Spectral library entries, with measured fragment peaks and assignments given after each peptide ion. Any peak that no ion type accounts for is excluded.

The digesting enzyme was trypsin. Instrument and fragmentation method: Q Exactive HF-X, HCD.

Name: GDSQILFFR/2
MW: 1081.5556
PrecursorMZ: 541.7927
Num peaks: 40
101.07 8 Imm-Q
120.08 14 Imm-F
145.06 7 a2
158.09 3 y1-NH3
173.06 18 b2
175.12 19 y1
185.06 1 int. DS-H2O
198.09 8 int. SQ-H2O
199.18 8 int. IL-CO
203.07 2 int. DS
214.16 2 int. QI-CO
216.10 32 int. SQ
227.18 7 int. IL
233.17 3 int. LF-CO
242.08 9 b3-H2O
242.15 1 int. QI
260.09 6 b3
261.16 2 int. LF
305.16 6 y2-NH3
311.17 3 int. SQI-H2O
313.12 4 int. DSQ-H2O
322.19 23 y2
329.19 5 int. SQI
331.13 2 int. DSQ
370.14 20 b4-H2O
388.15 7 b4
447.25 2 y7-NH3++
452.24 4 y3-NH3
469.26 52 y3
473.24 3 a5
483.23 4 b5-H2O
484.21 5 b5-NH3
501.24 5 b5
565.32 2 y4-NH3
582.35 100 y4
695.43 70 y5
806.47 10 y6-NH3
823.50 11 y6
893.50 2 y7-NH3
910.52 10 y7
Confidence: secure, 99%